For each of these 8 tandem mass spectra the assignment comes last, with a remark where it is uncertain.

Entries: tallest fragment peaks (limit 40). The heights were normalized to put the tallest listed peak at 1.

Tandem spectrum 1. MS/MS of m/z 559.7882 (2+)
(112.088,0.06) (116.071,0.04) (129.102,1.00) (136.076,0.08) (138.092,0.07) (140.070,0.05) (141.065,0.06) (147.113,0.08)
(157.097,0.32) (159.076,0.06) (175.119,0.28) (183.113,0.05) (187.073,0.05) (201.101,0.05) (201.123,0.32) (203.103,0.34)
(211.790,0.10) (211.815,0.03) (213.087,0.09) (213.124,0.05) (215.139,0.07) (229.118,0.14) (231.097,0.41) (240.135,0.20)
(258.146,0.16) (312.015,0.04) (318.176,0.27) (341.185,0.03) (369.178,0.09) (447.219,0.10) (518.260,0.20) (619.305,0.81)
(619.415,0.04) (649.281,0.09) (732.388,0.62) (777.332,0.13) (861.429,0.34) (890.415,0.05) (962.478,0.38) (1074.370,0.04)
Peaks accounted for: 112.09 (Imm-R-NH3), 129.10 (a2), 157.10 (b2), 175.12 (y1), 183.11 (internal-VT-H2O), 201.12 (internal-VT), 203.10 (internal-TE-CO), 213.09 (internal-TE-H2O), 215.14 (internal-LT), 231.10 (internal-TE), 240.14 (b3-H2O), 258.15 (b3), 318.18 (y2), 369.18 (b4-H2O), 447.22 (y3), 518.26 (y4), 619.31 (y5), 732.39 (y6), 861.43 (y7), 962.48 (y8)
Proposed sequence: GVTELTAEE[Methyl]R - 85%
Chemical formula: C46H79N13O19
Precursor error: +0.3 ppm

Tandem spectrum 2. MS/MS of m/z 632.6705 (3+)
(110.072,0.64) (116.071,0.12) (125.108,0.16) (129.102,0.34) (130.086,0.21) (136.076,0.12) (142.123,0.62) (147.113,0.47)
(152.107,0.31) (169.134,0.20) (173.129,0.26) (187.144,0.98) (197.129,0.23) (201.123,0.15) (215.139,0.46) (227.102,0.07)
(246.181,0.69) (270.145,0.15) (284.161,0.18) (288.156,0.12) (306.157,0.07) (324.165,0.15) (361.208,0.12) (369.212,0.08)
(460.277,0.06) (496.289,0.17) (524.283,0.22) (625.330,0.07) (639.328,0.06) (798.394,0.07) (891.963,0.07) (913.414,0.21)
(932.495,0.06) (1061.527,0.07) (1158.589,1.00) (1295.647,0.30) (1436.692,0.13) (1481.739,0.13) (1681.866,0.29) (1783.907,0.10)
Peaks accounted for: -
Proposed sequence: no peptide assigned

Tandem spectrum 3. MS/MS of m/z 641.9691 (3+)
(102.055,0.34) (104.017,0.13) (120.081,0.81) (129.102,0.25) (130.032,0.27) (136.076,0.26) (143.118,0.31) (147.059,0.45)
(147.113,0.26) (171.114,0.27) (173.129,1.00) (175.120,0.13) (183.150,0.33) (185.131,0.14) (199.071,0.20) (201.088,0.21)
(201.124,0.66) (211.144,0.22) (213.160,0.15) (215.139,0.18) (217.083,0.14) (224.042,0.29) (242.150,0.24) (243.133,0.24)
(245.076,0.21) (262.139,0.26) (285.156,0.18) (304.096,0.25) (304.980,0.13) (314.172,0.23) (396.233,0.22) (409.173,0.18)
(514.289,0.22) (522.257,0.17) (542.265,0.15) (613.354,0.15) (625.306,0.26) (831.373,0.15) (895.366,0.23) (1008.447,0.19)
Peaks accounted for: 102.06 (Imm-E), 129.10 (y1-H2O), 147.11 (y1), 173.13 (a2), 201.12 (b2), 262.14 (y2), 314.17 (internal-IEA), 409.17 (y3), 514.29 (b5), 522.26 (y4), 613.35 (b6), 831.37 (y7-CH4SO), 895.37 (y7), 1008.45 (y8)
Proposed sequence: SLIEAVC[+71.0371]ELDEELM[+15.9949]DK - 90%

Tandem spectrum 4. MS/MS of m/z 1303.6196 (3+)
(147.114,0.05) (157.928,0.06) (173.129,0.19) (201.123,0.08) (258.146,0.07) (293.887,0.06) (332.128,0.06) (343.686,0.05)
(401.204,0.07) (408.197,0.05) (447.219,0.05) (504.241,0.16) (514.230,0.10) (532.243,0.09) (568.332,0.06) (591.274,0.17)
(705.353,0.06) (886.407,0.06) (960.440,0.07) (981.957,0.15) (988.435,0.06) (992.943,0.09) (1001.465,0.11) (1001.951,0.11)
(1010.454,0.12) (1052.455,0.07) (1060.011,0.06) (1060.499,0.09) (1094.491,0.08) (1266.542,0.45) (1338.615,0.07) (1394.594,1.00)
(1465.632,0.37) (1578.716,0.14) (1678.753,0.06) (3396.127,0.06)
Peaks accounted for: -
Proposed sequence: unassigned

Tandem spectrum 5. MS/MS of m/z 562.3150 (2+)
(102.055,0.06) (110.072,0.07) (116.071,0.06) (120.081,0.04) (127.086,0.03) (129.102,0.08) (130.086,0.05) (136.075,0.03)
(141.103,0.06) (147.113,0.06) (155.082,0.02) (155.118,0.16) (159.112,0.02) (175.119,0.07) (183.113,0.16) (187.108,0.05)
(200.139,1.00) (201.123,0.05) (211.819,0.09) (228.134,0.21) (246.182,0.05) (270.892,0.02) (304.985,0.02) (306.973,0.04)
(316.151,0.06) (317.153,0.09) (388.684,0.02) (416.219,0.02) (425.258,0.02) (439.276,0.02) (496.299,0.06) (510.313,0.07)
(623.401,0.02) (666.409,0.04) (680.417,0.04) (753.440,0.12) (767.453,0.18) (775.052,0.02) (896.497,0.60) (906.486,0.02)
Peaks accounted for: 110.07 (Imm-H), 175.12 (y1), 200.14 (a2), 228.13 (b2), 425.26 (y3), 496.30 (y4), 666.41 (y6), 753.44 (y7), 896.50 (y8)
Proposed sequence: NIE[Methyl]SGIAHIR - 80%

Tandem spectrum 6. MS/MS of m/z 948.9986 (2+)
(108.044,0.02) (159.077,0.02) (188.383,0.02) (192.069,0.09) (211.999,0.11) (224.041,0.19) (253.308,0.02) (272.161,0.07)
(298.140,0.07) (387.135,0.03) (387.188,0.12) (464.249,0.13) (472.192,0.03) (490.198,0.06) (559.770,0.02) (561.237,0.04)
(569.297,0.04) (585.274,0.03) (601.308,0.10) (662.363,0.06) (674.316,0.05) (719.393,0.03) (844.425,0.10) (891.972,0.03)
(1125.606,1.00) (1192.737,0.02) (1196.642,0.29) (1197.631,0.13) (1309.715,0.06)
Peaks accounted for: -
Proposed sequence: none found

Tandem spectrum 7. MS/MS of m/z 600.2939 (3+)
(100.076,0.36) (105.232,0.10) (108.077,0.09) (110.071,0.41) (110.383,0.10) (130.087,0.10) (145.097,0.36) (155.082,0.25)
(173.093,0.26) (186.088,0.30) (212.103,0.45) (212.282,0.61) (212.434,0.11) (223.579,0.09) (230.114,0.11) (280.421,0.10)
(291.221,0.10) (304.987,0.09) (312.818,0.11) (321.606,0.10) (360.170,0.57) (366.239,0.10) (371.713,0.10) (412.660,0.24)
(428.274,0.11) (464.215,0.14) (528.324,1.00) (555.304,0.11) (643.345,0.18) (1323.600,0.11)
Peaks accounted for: 145.10 (a2), 155.08 (b2-H2O), 173.09 (b2), 186.09 (internal-GAG), 212.10 (b3-H2O), 230.11 (b3), 371.71 (y6++), 528.32 (y4), 643.35 (y5)
Proposed sequence: ATGAGQQDQAEVDPNK[Methyl]R - 20%; alternatively ATGAGQQDQAEVDPNKR[Methyl] - 15%

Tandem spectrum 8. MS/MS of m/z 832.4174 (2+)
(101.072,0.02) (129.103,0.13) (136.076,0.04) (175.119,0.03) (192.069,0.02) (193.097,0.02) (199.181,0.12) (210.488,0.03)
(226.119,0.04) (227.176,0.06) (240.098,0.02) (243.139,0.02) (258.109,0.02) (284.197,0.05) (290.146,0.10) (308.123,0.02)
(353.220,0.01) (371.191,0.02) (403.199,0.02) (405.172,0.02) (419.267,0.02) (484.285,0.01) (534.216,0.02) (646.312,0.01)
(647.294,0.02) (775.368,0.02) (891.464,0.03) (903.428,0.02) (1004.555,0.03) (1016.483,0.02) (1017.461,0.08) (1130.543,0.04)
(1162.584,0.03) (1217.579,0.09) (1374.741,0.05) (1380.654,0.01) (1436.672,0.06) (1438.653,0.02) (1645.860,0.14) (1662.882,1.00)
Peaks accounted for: 101.07 (Imm-Q), 136.08 (Imm-Y), 175.12 (y1), 199.18 (a2), 227.18 (b2), 284.20 (b3), 290.15 (y2), 308.12 (internal-GYS), 371.19 (internal-QIE), 405.17 (y3), 534.22 (y4), 647.29 (y5), 1017.46 (y8), 1130.54 (y9), 1217.58 (y10)
Proposed sequence: LLGYSINQQIEN[Deamidated]DR - 99%
Chemical formula: C71H114N20O26
Precursor error: -0.6 ppm

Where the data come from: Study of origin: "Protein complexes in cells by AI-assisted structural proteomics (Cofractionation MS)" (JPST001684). The origin of the sample is Bacillus subtilis subsp. subtilis str. 168. The sample was digested using trypsin. Measurements were performed with Q Exactive as the instrument.